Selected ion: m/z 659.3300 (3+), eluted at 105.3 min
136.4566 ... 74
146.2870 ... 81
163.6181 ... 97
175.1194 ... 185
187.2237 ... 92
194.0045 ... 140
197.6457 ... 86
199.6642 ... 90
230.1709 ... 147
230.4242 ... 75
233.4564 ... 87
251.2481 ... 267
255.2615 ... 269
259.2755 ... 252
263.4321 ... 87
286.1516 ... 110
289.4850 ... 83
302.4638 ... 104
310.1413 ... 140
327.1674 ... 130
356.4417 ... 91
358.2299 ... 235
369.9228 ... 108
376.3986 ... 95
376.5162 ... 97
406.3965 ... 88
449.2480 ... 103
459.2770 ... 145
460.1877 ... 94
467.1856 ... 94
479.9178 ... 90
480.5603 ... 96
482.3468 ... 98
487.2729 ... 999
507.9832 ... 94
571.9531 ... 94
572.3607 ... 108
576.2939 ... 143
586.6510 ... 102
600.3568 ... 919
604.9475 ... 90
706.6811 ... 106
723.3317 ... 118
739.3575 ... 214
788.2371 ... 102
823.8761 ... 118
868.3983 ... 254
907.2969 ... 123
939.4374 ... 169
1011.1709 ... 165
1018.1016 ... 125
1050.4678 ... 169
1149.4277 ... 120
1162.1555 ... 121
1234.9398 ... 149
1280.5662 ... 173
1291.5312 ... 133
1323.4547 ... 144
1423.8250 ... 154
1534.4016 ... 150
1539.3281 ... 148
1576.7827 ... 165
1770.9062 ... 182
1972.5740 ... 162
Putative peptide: [TMT6plex]-QELPPDQAEYC[Carbamidomethyl]IQR
Confidence: very strong
Modified residues: a TMT 6/10/11-plex tag on the N-terminus and carbamidomethylation on C11
Elemental formula: C82[13C]4H135N22[15N]O28S
Backbone bonds with an ion: 8 of 13
Source protein: Actinin alpha (MGAL_10B074205, A0A8B6H3U1)
Location: 659-672
Organism: Mytilus galloprovincialis
Observed mass: 1974.968 Da
Stretches of unproven order: P4-Q7, C11-Q13
Peak annotations: b2 at 487.2729; b3 at 600.3568; y6 at 868.3983; b1 at 358.2299; y5 at 739.3575; y1 at 175.1194; y7 at 939.4374; y8-NH3 at 1050.4678; cleaved tag at 230.1709; a2 at 459.2770; y4 at 576.2939; int PPD at 310.1413; y2-NH3 at 286.1516; a3 at 572.3607

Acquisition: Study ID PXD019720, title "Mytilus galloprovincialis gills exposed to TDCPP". Taxonomy: Mytilus galloprovincialis. The sample: run type: fraction series; material: gills; mixed conditions: control, solvent control (acetone) and TDCPP 10 µg/L at 7 and 28 days; extract: high pH reversed-phase peptide fraction; fraction: fraction 1. The proteins underwent trypsin digestion. Spectrometer: LTQ Orbitrap Elite.